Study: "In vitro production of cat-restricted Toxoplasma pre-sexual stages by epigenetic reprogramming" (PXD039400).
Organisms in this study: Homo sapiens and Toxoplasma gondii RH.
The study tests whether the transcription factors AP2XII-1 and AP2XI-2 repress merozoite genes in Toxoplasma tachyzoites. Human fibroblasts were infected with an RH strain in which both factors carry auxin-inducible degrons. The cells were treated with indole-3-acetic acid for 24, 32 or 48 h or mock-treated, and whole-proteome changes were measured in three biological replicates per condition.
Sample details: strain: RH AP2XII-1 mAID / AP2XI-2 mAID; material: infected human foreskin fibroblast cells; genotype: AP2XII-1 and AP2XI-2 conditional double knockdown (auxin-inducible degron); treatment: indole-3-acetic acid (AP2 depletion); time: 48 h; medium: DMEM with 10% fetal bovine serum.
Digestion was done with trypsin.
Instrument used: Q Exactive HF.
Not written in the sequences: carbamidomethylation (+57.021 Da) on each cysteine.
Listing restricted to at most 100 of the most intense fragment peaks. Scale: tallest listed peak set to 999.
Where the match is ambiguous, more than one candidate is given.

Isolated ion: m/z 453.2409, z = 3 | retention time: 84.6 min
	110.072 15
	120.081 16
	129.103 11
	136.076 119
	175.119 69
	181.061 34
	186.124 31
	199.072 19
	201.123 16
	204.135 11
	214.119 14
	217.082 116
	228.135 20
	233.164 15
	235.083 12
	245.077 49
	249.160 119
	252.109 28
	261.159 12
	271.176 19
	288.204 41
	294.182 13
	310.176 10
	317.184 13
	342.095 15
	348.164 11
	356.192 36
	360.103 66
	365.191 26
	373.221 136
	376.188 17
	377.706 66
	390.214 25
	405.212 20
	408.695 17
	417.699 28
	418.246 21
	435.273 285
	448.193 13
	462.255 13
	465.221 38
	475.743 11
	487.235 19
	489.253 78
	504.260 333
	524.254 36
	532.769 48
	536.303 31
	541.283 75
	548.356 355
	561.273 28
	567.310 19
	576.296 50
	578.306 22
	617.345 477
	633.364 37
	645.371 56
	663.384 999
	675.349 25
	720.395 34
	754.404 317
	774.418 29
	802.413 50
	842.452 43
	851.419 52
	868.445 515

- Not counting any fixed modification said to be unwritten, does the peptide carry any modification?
  No, there is none to report.

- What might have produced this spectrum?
  YINVNHLMPTR - 99%

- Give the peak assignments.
  110.07 immonium H, 136.08 immonium Y, 175.12 y1, 186.12 int NV-CO, 214.12 int NV, 228.14 int IN, 249.16 a2, 252.11 int NH, 356.19 y3-NH3, 365.19 int NHL, 373.22 y3, 377.71 y6²⁺, 465.22 int NVNH, 475.74 y8-NH3²⁺, 487.24 y4-NH3, 504.26 y4, 532.77 b9-H2O²⁺, 541.28 y9²⁺, 617.35 y5, 754.40 y6, 851.42 y7-NH3, 868.45 y7
Another precursor seems to contribute: DEDIFLR (2+), giving 245.08 b2, 288.20 y2, 360.10 b3, 435.27 y3, 548.36 y4, 663.38 y5